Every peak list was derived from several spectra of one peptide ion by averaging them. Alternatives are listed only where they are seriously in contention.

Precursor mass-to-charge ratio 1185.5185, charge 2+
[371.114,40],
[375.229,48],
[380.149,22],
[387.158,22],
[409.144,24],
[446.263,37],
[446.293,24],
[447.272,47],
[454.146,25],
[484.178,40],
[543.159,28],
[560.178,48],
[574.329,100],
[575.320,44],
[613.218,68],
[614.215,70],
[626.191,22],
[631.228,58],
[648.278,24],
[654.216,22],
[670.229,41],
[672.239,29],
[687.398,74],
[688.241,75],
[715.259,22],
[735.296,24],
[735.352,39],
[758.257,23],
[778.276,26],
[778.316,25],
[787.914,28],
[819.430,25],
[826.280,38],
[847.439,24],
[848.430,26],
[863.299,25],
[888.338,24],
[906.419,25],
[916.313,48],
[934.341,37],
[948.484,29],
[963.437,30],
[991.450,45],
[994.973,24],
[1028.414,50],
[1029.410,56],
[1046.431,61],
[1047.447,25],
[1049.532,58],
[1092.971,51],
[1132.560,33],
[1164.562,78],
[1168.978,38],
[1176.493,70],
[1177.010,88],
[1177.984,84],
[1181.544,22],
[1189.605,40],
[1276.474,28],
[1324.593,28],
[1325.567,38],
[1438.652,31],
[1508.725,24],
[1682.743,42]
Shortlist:
  EGSDGNAGSSALC[Carbamidomethyl]DTTC[Carbamidomethyl]LQALSR (0.99)
PTMs: carbamidomethylation on C13 and carbamidomethylation on C17 | Elemental formula: C91H152N30O40S2 | Calculated monoisotopic mass: 2369.0224 Da | Cleavages seen: 14 of 22 | Residues whose order the peaks leave open: E1-D4, G5-N6, A11-L12, L21-R23
Peak assignments: 371.114 -> b4-H2O; 375.229 -> y3; 446.263 -> y4; 543.159 -> b6-NH3; 560.178 -> b6; 574.329 -> y5; 613.218 -> b7-H2O; 614.215 -> b7-NH3; 631.228 -> b7; 670.229 -> b8-H2O; 687.398 -> y6; 688.241 -> b8; 758.257 -> b9-NH3; 847.439 -> y7; 916.313 -> b11-NH3; 948.484 -> y8; 991.450 -> y19^2+; 1028.414 -> b12-H2O; 1029.410 -> b12-NH3; 1046.431 -> b12; 1047.447 -> b12 M+1; 1049.532 -> y9; 1164.562 -> y10; 1176.493 -> precursor-H2O^2+; 1177.010 -> precursor-NH3^2+; 1324.593 -> y11; 1508.725 -> y13; 1682.743 -> y15

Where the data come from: Species: Zea mays. Fragmentation was done with CID.